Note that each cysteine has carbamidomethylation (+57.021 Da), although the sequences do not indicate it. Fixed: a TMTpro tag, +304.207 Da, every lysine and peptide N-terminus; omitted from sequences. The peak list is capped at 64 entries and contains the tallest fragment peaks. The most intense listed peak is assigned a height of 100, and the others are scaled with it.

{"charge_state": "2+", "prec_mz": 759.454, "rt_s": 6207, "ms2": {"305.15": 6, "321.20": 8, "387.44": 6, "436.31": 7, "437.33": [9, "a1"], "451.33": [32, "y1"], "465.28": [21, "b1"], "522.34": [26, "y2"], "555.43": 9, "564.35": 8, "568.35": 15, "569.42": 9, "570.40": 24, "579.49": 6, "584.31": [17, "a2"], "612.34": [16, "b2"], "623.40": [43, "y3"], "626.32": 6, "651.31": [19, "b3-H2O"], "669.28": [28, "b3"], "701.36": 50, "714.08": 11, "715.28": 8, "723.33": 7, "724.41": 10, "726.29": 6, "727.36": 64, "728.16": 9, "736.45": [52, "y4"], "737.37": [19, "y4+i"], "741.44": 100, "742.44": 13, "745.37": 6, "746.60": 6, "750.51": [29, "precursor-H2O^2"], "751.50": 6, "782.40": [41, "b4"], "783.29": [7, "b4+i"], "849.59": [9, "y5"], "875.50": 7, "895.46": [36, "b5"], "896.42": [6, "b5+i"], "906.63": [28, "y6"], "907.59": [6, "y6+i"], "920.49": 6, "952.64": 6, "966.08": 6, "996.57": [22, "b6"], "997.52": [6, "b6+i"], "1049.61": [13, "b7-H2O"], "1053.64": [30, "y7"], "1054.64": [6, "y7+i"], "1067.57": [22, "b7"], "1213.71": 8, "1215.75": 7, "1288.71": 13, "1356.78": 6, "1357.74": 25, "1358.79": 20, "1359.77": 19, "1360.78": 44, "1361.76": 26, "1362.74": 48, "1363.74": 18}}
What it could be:
#1 CFGILTAK: very high
Molecular formula: C57[13C]14H118N12[15N]4O17S
Calculated mass: 1516.8933 Da
Explained intensity: 45%
Source protein: Endoribonuclease Dicer (DICER1, Q9UPY3)
Order not shown by the fragments: none

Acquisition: The material is from Homo sapiens. The study asks which host proteins associate with Zika virus subgenomic flaviviral RNA (sfRNA) during infection. HEK293 cells expressing a BoxB-tagged sfRNA or a control RNA motif together with the BASU biotin ligase were infected with Zika virus or mock-infected, and biotinylated proteins were captured on streptavidin and quantified by isobaric-labelled LC-MS/MS. Experimental condition: strain: HEK293; material: streptavidin pulldown of cell lysate; extract: biotinylated proteins (BASU proximity labelling, streptavidin enrichment); mixed conditions: ZIKV sfRNA-BoxB or control RNA motif, Zika virus or mock infection. The proteins had been digested by trypsin. MS instrument: Q Exactive HF | fragmentation: CID. Fragment tolerance: 0.5 m/z.